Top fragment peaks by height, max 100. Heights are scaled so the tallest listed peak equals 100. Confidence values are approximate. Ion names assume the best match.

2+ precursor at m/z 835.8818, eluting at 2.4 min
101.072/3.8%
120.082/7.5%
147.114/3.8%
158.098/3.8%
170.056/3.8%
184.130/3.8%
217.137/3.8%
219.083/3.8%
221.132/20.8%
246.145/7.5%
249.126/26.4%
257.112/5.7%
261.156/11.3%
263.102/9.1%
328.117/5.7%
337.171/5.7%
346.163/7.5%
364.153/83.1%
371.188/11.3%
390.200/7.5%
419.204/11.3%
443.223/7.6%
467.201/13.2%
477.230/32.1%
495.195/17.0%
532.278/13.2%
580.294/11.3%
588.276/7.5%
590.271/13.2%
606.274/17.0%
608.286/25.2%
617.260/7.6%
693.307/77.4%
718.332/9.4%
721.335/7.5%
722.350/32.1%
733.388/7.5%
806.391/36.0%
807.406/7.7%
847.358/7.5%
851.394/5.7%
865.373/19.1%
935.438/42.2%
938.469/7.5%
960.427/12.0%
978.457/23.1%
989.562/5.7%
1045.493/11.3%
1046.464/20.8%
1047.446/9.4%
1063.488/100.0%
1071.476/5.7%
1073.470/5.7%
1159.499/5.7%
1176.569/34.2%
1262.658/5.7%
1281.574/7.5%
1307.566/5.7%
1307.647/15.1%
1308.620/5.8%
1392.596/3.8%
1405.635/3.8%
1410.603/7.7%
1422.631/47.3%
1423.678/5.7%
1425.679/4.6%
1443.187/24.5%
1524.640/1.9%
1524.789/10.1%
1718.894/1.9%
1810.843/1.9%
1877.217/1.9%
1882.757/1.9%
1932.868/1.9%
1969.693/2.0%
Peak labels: 1063.488 is y9+; 364.153 is b3+; 693.307 is y6+; 1422.631 is y12+; 935.438 is y8+; 806.391 is y7+; 1176.569 is y10+; 477.230 is y4+; 249.126 is b2+; 608.286 is b5+; 978.457 is b8+; 221.132 is a2+; 1046.464 is y9-NH3+; 865.373 is b7+; 495.195 is b4+; 606.274 is y5+; 467.201 is a4+; 590.271 is b5-H2O+; 261.156 is y2+; 1045.493 is y9-H2O+; 718.332 is b6-H2O+; 263.102 is internal FD; 1410.603 is b12+; 120.082 is imm. F; 390.200 is y3+; 847.358 is b7-H2O+; 1281.574 is b11+; 101.072 is imm. Q; 147.114 is y1+; 1392.596 is b12-H2O+; 1405.635 is y12-NH3+; 1524.640 is b13+
Suggested sequence: TFDMIQEISESENK (prob. 99%)
Molecular formula: C70H111N17O28S
Precursor mass error: -0.9 ppm
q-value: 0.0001
Measured neutral mass: 1669.749 Da
Residues whose order the peaks leave open: T1-F2

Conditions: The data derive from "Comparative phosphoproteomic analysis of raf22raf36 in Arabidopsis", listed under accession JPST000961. Taxon: Arabidopsis thaliana. The peptides result from digestion with trypsin. Which instrument? TripleTOF 5600.